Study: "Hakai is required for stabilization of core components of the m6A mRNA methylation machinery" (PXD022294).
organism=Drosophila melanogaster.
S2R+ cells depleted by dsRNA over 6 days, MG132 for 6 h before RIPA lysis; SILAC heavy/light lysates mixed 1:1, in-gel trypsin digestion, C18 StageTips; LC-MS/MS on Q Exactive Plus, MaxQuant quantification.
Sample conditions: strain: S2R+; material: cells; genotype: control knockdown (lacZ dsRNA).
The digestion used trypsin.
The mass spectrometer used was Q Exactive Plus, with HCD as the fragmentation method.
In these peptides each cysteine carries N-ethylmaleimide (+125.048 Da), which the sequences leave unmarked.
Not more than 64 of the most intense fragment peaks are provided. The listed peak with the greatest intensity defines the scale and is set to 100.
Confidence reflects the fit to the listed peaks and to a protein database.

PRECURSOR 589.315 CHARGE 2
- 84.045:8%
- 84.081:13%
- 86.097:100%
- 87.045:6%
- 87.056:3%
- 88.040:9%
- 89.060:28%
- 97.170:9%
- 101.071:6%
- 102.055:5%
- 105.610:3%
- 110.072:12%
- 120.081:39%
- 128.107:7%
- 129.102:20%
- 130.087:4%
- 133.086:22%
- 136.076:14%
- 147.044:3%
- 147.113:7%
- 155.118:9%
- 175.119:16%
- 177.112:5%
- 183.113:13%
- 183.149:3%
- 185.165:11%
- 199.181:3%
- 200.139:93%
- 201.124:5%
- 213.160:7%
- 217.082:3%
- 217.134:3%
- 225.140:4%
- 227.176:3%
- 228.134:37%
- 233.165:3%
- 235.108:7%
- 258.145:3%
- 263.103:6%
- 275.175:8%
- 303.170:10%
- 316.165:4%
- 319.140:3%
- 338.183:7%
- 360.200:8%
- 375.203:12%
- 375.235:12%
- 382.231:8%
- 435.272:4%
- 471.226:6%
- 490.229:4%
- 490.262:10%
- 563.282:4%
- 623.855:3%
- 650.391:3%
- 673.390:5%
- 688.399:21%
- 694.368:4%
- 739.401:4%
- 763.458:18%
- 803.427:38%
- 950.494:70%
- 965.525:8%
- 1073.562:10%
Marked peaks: 175.119 (y1 +R); 375.235 (y3 +SI); 490.262 (y4 +D); 688.399 (y6 +VV); 803.427 (y7 +D); 950.494 (y8 +F); 228.134 (b2 +NL); 375.203 (b3 +F); 490.229 (b4 +D); 87.056 (a1); 200.139 (a2); 183.113 (internal SI-18); 201.124 (internal SI); 235.108 (internal FD-28); 263.103 (internal FD); 86.097 (immonium L/I); 88.040 (immonium D); 120.081 (immonium F)
Candidate: NLFDVVDSIR
Estimated confidence: very strong, 99%
Competing matches: none
Molecular formula: C52H84N14O17; Cleavages seen: 6 of 9; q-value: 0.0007